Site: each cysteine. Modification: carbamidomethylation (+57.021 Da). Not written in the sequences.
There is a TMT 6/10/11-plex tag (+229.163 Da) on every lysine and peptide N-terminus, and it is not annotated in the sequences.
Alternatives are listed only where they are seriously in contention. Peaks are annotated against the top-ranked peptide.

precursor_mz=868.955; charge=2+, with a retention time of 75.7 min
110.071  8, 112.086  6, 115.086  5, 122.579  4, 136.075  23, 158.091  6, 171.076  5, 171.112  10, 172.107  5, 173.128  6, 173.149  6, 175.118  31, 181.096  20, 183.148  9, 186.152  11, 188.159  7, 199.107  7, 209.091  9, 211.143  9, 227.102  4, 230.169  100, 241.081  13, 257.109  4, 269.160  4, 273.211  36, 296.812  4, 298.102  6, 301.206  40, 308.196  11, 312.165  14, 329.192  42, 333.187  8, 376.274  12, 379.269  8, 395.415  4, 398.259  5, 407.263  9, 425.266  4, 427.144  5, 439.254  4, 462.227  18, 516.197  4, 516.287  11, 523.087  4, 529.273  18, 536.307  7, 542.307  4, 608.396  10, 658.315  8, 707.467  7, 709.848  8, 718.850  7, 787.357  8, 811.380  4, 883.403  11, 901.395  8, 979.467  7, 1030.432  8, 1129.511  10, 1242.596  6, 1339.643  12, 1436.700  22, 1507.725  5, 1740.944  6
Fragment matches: {"y1": 175.118, "y3": 329.192, "y5": 529.273, "y6": 658.315, "y7": 787.357, "y8": 901.395, "y9": 1030.432, "y10": 1129.511, "y11": 1242.596, "y12": 1339.643, "y13": 1436.700, "y13++": 718.850, "b1": 301.206, "b2": 398.259, "b4": 608.396, "b5": 707.467, "y1-NH3": 158.091, "y3-NH3": 312.165, "y13-H2O++": 709.848, "a1": 273.211, "internal PL-CO": 183.148, "internal EP-CO": 199.107, "internal EP-H2O": 209.091, "internal PL": 211.143, "internal EP": 227.102, "internal PPL": 308.196, "internal PPLV": 407.263, "internal PLVE": 439.254, "internal PPLVE": 536.307, "Imm-R-NH3": 112.086, "tag ion": 230.169}
ID: APPLVENEEAEPGR (99%)
Modifications: only the fixed ones
Theoretical neutral mass: 1735.8944 Da
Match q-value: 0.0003
Order not shown by the fragments: A10-E11, P12-G13

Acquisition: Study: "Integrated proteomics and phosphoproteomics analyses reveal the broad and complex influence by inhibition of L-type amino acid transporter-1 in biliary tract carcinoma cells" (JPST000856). This one is from Homo sapiens. Sample details: strain: HuCCT1; material: biliary tract cancer cells; extract: whole proteome. Digestion: trypsin. What were the spectra measured on? Q Exactive.